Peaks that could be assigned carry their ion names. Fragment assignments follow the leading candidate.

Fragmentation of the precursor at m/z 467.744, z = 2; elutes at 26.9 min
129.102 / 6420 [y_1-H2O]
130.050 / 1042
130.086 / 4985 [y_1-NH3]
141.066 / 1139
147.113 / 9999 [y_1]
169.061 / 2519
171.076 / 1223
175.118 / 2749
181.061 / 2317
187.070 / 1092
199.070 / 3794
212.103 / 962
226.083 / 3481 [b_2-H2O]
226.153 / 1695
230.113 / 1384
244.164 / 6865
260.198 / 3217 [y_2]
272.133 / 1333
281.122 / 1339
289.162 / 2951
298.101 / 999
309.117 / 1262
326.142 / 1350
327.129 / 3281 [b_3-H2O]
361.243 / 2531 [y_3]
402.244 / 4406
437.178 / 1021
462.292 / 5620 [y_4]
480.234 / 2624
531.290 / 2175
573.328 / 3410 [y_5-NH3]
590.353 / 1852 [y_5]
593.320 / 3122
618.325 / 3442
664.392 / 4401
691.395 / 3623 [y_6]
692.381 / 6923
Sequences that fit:
1) ENTQTTIK	near certain
Formula: C38H67N11O16 | Monoisotopic mass: 933.4767 Da | Share of listed intensity explained: 43% | Backbone bonds with an ion: 6 of 7 | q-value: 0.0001 | Order not shown by the fragments: E1-N2

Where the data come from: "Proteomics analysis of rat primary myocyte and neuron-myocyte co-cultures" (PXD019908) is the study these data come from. The material is from Rattus norvegicus. The study asks how sympathetic neurons affect cardiomyocyte network dynamics and conduction, using neonatal rat cardiomyocyte monocultures and sympathetic stellate neuron–cardiomyocyte co-cultures. Label-free proteomics compared co-cultures with myocyte monocultures. Only the co-culture runs are in this set. Protease for the digest: trypsin. Tandem mass spectra were obtained on Q Exactive.